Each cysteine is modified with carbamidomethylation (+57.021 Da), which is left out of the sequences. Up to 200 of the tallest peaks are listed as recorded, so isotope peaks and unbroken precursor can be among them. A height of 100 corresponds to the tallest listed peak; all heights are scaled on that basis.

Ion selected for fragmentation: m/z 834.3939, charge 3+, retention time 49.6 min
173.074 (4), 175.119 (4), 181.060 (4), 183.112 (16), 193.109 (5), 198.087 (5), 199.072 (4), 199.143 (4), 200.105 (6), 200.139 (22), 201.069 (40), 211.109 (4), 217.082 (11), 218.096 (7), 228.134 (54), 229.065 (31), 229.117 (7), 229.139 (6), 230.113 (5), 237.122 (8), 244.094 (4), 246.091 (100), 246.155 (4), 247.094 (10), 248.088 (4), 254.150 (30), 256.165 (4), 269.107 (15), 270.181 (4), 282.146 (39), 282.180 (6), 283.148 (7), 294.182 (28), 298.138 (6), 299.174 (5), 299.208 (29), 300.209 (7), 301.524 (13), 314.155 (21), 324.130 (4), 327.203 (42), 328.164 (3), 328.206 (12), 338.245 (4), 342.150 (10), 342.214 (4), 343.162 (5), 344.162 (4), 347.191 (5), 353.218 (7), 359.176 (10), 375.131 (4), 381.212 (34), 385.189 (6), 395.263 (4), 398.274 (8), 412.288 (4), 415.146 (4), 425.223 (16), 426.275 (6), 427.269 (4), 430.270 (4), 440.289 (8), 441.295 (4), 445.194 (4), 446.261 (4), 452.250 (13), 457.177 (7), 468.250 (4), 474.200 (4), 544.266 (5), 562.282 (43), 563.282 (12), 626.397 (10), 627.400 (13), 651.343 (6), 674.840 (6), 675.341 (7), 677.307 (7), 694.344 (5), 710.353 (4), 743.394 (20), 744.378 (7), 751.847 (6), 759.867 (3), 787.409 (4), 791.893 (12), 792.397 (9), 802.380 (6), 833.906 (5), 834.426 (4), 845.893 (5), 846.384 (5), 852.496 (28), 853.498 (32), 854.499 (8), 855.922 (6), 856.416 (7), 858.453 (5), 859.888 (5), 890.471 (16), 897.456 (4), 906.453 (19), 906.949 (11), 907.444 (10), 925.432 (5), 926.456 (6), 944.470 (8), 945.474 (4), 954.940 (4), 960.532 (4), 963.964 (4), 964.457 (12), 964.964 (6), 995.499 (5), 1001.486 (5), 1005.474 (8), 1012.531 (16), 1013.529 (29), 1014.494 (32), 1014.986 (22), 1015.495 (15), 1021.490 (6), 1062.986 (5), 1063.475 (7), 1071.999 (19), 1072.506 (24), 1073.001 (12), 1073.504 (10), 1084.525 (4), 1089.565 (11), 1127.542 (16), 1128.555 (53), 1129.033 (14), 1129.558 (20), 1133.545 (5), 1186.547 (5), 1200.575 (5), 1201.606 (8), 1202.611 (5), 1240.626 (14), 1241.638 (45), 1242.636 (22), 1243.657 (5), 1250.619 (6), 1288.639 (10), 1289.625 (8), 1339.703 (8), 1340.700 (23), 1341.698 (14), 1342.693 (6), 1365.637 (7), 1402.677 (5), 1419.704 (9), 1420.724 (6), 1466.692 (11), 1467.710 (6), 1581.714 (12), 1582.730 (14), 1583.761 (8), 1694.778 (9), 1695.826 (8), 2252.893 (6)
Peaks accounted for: 294.182 is y2; 425.223 is y3; 562.282 is y4; 677.307 is y5; 944.470 is y8; 1201.606 is y10; 674.840 is y11++; 1419.704 is y12; 710.353 is y12++; 791.893 is y13++; 855.922 is y14++; 906.453 is y15++; 963.964 is y16++; 1014.494 is y17++; 1071.999 is y18++; 1128.555 is y19++; 246.091 is b2; 359.176 is b3; 474.200 is b4; 926.456 is y8-H2O; 1402.677 is y12-NH3; 897.456 is y15-H2O++; 954.940 is y16-H2O++; 1005.474 is y17-H2O++; 1062.986 is y18-H2O++; 1063.475 is y18-NH3++; 229.065 is b2-NH3; 342.150 is b3-NH3; 457.177 is b4-NH3; 218.096 is a2; 324.130 is ADH internal; 343.162 is NLD internal; 445.194 is LDTD internal; 247.094 is b2 isotope; 563.282 is y4 isotope; 675.341 is y11++ isotope; 792.397 is y13++ isotope; 906.949 is y15++ isotope; 907.444 is y15++ 2nd isotope; 945.474 is y8 isotope; 1072.506 is y18++ isotope; 1073.001 is y18++ 2nd isotope; 1073.504 is y18++ 3rd isotope; 1202.611 is y10 isotope
Suggested sequence: MNLDTDTQYAFTRPVADHMFK
Probability correct: 99%
Explained intensity: 33%
Bond coverage: 15 of 20
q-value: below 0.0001
Protein: Fructose-bisphosphate aldolase (fbaA, A0ABY6I8X1)
Residues: 270-290
Protein's organism: Streptomyces peucetius
Observed mass: 2500.160 Da
Residues the ladder does not order: M1-N2, T12-R13, P14-A16, F20-K21
Further peaks fit a co-eluting peptide: VGAVVLDCPEPVALAR/2 at m/z 833.45, with 175.119 is y1; 228.134 is b3; 246.155 is y2; 327.203 is b4; 626.397 is y6; 852.496 is y8; 1012.531 is y9; 1339.703 is y12

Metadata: Species of origin: Streptomyces peucetius subsp. caesius. Digest: trypsin. MS instrument: Q Exactive HF | fragmentation: HCD.